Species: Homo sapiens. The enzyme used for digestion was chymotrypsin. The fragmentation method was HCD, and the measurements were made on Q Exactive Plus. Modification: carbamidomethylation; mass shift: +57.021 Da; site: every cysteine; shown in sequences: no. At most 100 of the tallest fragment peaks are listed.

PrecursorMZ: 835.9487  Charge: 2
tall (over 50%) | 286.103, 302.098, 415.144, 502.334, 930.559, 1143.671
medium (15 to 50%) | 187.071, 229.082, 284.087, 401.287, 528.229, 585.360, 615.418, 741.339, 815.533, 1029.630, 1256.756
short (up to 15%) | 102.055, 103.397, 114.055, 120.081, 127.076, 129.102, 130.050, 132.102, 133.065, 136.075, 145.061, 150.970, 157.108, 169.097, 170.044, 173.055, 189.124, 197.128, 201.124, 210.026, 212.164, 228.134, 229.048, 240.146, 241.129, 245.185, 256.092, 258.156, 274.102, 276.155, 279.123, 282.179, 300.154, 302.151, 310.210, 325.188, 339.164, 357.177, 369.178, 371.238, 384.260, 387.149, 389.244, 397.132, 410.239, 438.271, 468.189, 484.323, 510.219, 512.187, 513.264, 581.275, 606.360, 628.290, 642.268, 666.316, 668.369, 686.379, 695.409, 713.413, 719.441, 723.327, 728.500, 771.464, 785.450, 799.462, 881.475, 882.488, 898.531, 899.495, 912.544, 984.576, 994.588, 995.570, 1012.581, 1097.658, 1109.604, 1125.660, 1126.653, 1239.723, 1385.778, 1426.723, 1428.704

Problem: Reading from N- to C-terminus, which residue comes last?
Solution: The residue is leucine or isoleucine (L/I).

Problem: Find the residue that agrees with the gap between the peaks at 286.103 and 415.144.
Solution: The gap is 129.041, which matches glutamate (E), residue mass 129.043.

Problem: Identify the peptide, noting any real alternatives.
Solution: (ac)-ADGELNVDSLITRLL
Est. probability: 99%
Alternative assignments: n/a

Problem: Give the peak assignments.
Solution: 102.055 imm(E) | 114.055 b1 | 132.102 y1 | 145.061 internal-DG-CO | 173.055 internal-DG | 187.071 internal-GE | 201.124 internal-SL | 228.134 internal-LN | 229.082 b2 | 240.146 internal-TR-H2O | 245.185 y2 | 258.156 internal-TR | 284.087 internal-DGE-H2O | 286.103 b3 | 300.154 internal-GEL | 302.098 internal-DGE | 339.164 internal-ELN-H2O | 357.177 internal-ELN | 371.238 internal-ITR | 384.260 y3-NH3 | 387.149 a4 | 397.132 b4-H2O | 401.287 y3 | 415.144 b4 | 484.323 y4-H2O | 502.334 y4 | 510.219 b5-H2O | 528.229 b5 | 615.418 y5 | 642.268 b6 | 723.327 b7-H2O | 728.500 y6 | 741.339 b7 | 815.533 y7 | 912.544 y8-H2O | 930.559 y8 | 1029.630 y9 | 1125.660 y10-H2O | 1126.653 y10-NH3 | 1143.671 y10 | 1239.723 y11-NH3 | 1256.756 y11 | 1426.723 b13

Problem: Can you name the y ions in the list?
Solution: y1, y2, y3, y4, y5, y6, y7, y8, y9, y10 and y11.

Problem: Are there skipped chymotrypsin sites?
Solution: 3 (after L5, L10 and L14).

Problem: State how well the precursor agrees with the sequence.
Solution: From the calculated m/z, 835.9516, an error of -3.5 ppm follows.

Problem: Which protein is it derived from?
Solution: Serine/threonine-protein phosphatase PP1-beta catalytic subunit (PPP1CB, P62140), residues 2 to 16.